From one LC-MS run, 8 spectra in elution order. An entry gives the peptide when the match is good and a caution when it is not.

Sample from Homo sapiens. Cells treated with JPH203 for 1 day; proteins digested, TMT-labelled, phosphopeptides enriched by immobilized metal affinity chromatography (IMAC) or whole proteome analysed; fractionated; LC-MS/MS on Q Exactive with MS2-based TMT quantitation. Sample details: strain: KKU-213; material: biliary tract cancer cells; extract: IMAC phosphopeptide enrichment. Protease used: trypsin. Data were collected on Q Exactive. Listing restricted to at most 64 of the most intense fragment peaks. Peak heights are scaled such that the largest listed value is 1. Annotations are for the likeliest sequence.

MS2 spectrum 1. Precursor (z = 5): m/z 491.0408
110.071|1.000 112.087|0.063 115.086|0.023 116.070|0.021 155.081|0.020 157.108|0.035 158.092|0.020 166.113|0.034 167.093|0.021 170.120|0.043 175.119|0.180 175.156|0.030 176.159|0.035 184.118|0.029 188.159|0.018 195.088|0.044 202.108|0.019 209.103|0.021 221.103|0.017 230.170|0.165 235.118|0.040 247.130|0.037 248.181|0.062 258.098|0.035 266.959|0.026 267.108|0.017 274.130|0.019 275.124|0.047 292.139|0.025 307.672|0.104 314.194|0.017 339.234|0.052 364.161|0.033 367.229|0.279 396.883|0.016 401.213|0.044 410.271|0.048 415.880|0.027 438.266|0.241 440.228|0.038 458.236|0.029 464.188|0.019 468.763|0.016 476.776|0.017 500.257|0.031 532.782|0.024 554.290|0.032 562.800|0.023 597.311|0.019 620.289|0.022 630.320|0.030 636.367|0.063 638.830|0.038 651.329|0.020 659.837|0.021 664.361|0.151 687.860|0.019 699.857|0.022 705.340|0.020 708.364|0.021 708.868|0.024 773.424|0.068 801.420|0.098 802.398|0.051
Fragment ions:
  175.119 y1 +R
  166.113 y2²⁺ +R
  307.672 y5²⁺ +PGE
  367.229 b1 +[TMT6plex]-H
  184.118 b1²⁺
  438.266 b2 +A
  664.361 b4 +PE
  801.420 b5 +H
  401.213 b5²⁺
  157.108 y1-H2O
  158.092 y1-NH3
  314.194 y2-NH3
  500.257 y4-NH3
  597.311 y5-NH3
  476.776 y8-H3PO4²⁺
  562.800 y10-H3PO4²⁺
  659.837 y12-H3PO4²⁺
  708.364 y13-H3PO4²⁺
  339.234 a1
  410.271 a2
  636.367 a4
  773.424 a5
  155.081 internal-PG
  167.093 internal-GH-CO
  195.088 internal-GH
  235.118 internal-HP
  247.130 internal-HH-CO
  267.108 internal-EH
  275.124 internal-HH
  292.139 internal-HPG
  364.161 internal-PEH
  440.228 internal-PGER
  464.188 internal-PGHGD
  620.289 internal-PGHGDR
  110.071 immonium H
  112.087 immonium R-NH3
  230.170 intact tag
  708.868 y13-H3PO4²⁺ M+1
Peptide: [TMT6plex]-HAPEHHPGHGDRLS[Phospho]PGERR - 99%
Modifications: a TMT 6/10/11-plex tag on the N-terminus and phosphorylation on S14
Chemical formula: C97[13C]4H157N37[15N]O32P
Bonds covered: 7 of 18
Organism: Homo sapiens
Neutral mass: 2450.168 Da

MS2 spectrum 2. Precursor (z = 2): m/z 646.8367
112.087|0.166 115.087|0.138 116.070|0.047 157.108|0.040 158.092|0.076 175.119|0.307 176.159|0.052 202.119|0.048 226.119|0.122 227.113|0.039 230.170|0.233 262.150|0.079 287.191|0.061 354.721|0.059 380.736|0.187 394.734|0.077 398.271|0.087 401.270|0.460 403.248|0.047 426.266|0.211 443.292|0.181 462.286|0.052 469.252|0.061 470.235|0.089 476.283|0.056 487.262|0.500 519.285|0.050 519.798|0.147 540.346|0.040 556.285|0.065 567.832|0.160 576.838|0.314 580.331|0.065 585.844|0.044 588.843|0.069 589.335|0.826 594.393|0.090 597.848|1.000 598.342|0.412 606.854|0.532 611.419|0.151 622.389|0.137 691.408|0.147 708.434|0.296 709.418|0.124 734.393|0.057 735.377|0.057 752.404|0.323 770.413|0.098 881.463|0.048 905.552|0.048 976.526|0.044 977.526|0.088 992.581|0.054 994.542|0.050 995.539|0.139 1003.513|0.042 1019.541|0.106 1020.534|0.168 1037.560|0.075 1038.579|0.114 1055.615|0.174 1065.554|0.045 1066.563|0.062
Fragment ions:
  175.119 y1 +R
  262.150 y2 +S
  487.262 y4 +PQ
  287.191 b1 +[TMT6plex]-G
  443.292 b2 +R
  540.346 b3 +P
  157.108 y1-H2O
  158.092 y1-NH3
  469.252 y4-H2O
  470.235 y4-NH3
  556.285 y5-H3PO4
  752.404 y7-H3PO4
  426.266 b2-NH3
  622.389 b4-NH3
  708.434 b5-H3PO4
  354.721 b5-H3PO4²⁺
  403.248 b6-H3PO4²⁺
  597.848 prec-H3PO4²⁺
  112.087 immonium R-NH3
  230.170 intact tag
Peptide: [TMT6plex]-GRPVS[Phospho]PQSR - 99%
Modifications: a TMT 6/10/11-plex tag on the N-terminus and phosphorylation on S5
Chemical formula: C48[13C]4H91N17[15N]O18P
Bonds covered: 6 of 8
Organism: Homo sapiens
Neutral mass: 1291.659 Da

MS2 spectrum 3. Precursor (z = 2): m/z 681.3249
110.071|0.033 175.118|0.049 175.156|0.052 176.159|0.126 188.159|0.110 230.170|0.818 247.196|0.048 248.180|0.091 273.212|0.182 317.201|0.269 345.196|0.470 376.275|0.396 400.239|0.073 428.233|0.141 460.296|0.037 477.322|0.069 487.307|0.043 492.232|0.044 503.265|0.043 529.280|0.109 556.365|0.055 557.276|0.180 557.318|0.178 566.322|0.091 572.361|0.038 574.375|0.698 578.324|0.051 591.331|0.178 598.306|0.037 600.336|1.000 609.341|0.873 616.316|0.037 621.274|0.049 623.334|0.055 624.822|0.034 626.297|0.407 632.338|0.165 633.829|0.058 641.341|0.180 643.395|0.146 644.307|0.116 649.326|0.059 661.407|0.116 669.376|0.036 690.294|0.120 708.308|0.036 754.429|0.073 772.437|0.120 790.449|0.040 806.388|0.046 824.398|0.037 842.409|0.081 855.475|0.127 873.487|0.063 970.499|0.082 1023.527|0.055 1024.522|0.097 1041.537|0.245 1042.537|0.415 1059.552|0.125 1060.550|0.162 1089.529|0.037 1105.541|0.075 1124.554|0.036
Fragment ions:
  376.275 y1 +K[TMT6plex]
  477.322 y2 +T
  574.375 y3 +P
  345.196 b1 +[TMT6plex]-D
  492.232 b2 +M[Oxidation]
  621.274 b3 +E
  460.296 y2-NH3
  556.365 y3-H2O
  643.395 y4-H3PO4
  772.437 y5-H3PO4
  428.233 b2-CH4SO
  557.276 b3-CH4SO
  690.294 b4-H3PO4
  317.201 a1
  632.338 prec-H3PO4²⁺
  649.326 prec-CH4SO²⁺
  230.170 intact tag
Peptide: [TMT6plex]-DM[Oxidation]ES[Phospho]PTK[TMT6plex] - 99%
Modifications: a TMT 6/10/11-plex tag on the N-terminus, oxidation on M2, phosphorylation on S4 and a TMT 6/10/11-plex tag on K7
Chemical formula: C48[13C]8H95N10[15N]2O22PS
Bonds covered: 6 of 6
Organism: Homo sapiens
Neutral mass: 1360.635 Da

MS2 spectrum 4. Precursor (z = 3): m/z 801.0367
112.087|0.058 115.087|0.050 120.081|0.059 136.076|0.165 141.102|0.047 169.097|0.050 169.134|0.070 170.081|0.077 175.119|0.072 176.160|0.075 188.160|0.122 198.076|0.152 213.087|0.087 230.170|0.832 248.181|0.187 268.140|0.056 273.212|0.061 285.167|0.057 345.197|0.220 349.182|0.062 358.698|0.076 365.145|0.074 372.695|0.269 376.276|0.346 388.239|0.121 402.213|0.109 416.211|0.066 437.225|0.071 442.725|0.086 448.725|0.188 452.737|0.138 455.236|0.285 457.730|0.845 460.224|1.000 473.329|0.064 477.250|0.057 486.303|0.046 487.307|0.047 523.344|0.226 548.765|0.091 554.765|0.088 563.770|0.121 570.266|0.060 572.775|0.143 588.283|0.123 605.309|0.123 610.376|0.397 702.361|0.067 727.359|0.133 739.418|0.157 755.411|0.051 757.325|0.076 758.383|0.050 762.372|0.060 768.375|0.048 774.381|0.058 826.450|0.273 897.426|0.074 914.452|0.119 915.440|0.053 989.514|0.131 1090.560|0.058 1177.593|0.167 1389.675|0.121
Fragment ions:
  376.276 y1 +K[TMT6plex]
  523.344 y2 +F
  610.376 y3 +S
  739.418 y4 +E
  826.450 y5 +S
  989.514 y6 +Y
  1090.560 y7 +T
  1177.593 y8 +S
  1389.675 y10 +PD
  345.197 b1 +[TMT6plex]-D
  460.224 b2 +D
  588.283 b3 +Q
  372.695 b4²⁺ +R
  416.211 b5²⁺ +S
  727.359 b4-NH3
  914.452 b6-H3PO4
  457.730 b6-H3PO4²⁺
  563.770 b8-H3PO4²⁺
  768.375 prec-H3PO4³⁺
  213.087 internal-PD
  285.167 internal-QR
  112.087 immonium R-NH3
  120.081 immonium F
  136.076 immonium Y
  230.170 intact tag
Peptide: [TMT6plex]-DDQRST[Phospho]PDSTYSESFK[TMT6plex] - 98%
Modifications: a TMT 6/10/11-plex tag on the N-terminus, phosphorylation on T6 and a TMT 6/10/11-plex tag on K16
Chemical formula: C93[13C]8H156N23[15N]2O40P
Bonds covered: 14 of 15
Organism: Homo sapiens
Neutral mass: 2400.088 Da

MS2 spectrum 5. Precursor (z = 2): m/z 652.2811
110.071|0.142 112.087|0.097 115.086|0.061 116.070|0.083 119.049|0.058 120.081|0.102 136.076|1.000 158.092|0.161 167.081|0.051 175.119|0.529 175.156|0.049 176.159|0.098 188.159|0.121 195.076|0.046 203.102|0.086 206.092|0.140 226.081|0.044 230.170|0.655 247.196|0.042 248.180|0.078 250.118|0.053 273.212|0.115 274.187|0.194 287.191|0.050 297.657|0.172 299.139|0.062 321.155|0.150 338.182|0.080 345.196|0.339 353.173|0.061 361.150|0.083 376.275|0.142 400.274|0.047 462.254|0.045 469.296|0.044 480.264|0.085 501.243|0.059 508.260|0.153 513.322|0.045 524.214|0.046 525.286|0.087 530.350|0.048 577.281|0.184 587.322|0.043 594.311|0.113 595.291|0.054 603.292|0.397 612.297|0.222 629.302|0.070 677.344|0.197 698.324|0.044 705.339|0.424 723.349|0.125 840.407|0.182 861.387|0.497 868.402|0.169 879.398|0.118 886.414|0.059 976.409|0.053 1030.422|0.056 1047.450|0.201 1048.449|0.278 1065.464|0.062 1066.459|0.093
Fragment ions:
  175.119 y1 +R
  338.182 y2 +Y
  501.243 y3 +Y
  629.302 y4 +Q
  345.196 b1 +[TMT6plex]-D
  508.260 b2 +Y
  158.092 y1-NH3
  321.155 y2-NH3
  698.324 y5-H3PO4
  861.387 y6-H3PO4
  577.281 b3-H3PO4
  705.339 b4-H3PO4
  868.402 b5-H3PO4
  480.264 a2
  603.292 prec-H3PO4²⁺
  112.087 immonium R-NH3
  136.076 immonium Y
  230.170 intact tag
Peptide: [TMT6plex]-DYS[Phospho]QYYR - 99%
Modifications: a TMT 6/10/11-plex tag on the N-terminus and phosphorylation on S3
Chemical formula: C53[13C]4H80N12[15N]O20P
Bonds covered: 6 of 6
Organism: Homo sapiens
Neutral mass: 1302.548 Da

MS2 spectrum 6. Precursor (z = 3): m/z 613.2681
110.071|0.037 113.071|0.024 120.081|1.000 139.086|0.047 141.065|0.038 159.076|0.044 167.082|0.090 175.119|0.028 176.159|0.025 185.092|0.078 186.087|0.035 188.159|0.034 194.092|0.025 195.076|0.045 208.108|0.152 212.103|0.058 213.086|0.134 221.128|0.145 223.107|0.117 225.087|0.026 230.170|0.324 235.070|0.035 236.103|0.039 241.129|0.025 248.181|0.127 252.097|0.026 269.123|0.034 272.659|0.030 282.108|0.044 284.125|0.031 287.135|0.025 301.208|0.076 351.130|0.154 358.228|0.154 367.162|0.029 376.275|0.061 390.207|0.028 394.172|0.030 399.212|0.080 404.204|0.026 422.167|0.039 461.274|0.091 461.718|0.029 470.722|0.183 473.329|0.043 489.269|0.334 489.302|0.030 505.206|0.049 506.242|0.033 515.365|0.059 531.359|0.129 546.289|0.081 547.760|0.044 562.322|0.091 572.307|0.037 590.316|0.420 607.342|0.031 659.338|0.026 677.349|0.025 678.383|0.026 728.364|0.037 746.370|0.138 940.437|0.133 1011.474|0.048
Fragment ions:
  223.107 y2 +FG
  301.208 b1 +[TMT6plex]-A
  358.228 b2 +G
  489.269 b3 +M
  590.316 b4 +T
  677.349 b5 +S
  572.307 b4-H2O
  659.338 b5-H2O
  746.370 b6-H3PO4
  461.274 a3
  562.322 a4
  141.065 internal-TG-H2O
  159.076 internal-TG
  185.092 internal-PD-CO
  186.087 internal-GQ
  213.086 internal-PD
  269.123 internal-TGQ-H2O
  284.125 internal-PDA
  287.135 internal-TGQ
  120.081 immonium F
  230.170 intact tag
Peptide: [TMT6plex]-AGMTSS[Phospho]PDATTGQTFG - 80%
Neutral mass: 1836.782 Da

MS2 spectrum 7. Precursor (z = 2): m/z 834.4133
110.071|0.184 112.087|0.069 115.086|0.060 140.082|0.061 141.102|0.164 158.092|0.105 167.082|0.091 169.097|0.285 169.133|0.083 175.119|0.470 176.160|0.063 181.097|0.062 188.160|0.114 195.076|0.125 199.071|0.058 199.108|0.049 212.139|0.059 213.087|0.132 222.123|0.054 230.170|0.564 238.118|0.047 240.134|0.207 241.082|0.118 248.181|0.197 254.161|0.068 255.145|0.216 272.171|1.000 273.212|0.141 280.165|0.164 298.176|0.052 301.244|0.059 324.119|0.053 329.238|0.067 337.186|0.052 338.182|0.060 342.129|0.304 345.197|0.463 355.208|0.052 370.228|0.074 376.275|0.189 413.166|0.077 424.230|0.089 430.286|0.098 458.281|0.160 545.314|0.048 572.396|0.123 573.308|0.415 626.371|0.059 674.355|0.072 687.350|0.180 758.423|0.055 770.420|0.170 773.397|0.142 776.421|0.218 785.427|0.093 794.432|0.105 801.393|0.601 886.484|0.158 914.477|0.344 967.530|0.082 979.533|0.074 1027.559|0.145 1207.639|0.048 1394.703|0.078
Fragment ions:
  175.119 y1 +R
  272.171 y2 +P
  345.197 b1 +[TMT6plex]-D
  458.281 b2 +I
  573.308 b3 +D
  687.350 b4 +N
  801.393 b5 +N
  914.477 b6 +L
  1027.559 b7 +I
  158.092 y1-NH3
  254.161 y2-H2O
  255.145 y2-NH3
  355.208 y3-H3PO4
  430.286 a2
  545.314 a3
  773.397 a5
  886.484 a6
  785.427 prec-H3PO4²⁺
  112.087 immonium R-NH3
  230.170 intact tag
Peptide: [TMT6plex]-DIDNNLITST[Phospho]PR - 95%
Modifications: a TMT 6/10/11-plex tag on the N-terminus and phosphorylation on T10
Chemical formula: C64[13C]4H116N18[15N]O27P
Bonds covered: 9 of 11
Organism: Homo sapiens
Neutral mass: 1666.812 Da

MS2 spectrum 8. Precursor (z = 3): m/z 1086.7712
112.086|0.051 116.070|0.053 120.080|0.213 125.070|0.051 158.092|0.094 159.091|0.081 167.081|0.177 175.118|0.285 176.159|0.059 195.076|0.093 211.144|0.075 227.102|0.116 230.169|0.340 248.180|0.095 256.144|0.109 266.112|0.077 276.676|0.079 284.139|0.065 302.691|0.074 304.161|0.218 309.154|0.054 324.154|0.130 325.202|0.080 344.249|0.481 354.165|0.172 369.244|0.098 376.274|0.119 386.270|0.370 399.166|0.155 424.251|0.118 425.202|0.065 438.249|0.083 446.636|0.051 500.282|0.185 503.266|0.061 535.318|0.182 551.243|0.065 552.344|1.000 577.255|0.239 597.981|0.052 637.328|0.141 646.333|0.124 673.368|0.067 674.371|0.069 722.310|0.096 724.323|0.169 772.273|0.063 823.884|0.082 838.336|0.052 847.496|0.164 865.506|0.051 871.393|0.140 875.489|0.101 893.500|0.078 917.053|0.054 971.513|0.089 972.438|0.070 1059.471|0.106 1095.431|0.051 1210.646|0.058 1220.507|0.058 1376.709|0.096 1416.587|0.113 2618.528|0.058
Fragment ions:
  175.118 y1 +R
  304.161 y2 +E
  577.255 y5 +GSE
  724.323 y6 +F
  871.393 y7 +F
  972.438 y8 +T
  1059.471 y9 +S
  386.270 b1 +[TMT6plex]-R
  158.092 y1-NH3
  1416.587 y13-H3PO4
  552.344 b3-H3PO4
  276.676 b3-H3PO4²⁺
  325.202 b4-H3PO4²⁺
  875.489 b6-H3PO4
  438.249 b6-H3PO4²⁺
  637.328 b9-H3PO4²⁺
  823.884 b12-H3PO4²⁺
  227.102 internal-PE
  256.144 internal-PW-CO
  284.139 internal-PW
  324.154 internal-PPE
  399.166 internal-PWD
  722.310 internal-PPEPWD
  772.273 internal-PWDEED
  112.086 immonium R-NH3
  120.080 immonium F
  159.091 immonium W
  230.169 intact tag
Peptide: [TMT6plex]-RPS[Phospho]PPEPWDEEDGAS[Phospho]C[Carbamidomethyl]STFFGSEER - 95%
Modifications: a TMT 6/10/11-plex tag on the N-terminus, phosphorylation on S3, phosphorylation on S15 and carbamidomethylation on C16
Chemical formula: C130[13C]4H195N34[15N]O54P2S
Bonds covered: 8 of 24
Organism: Homo sapiens
Neutral mass: 3257.292 Da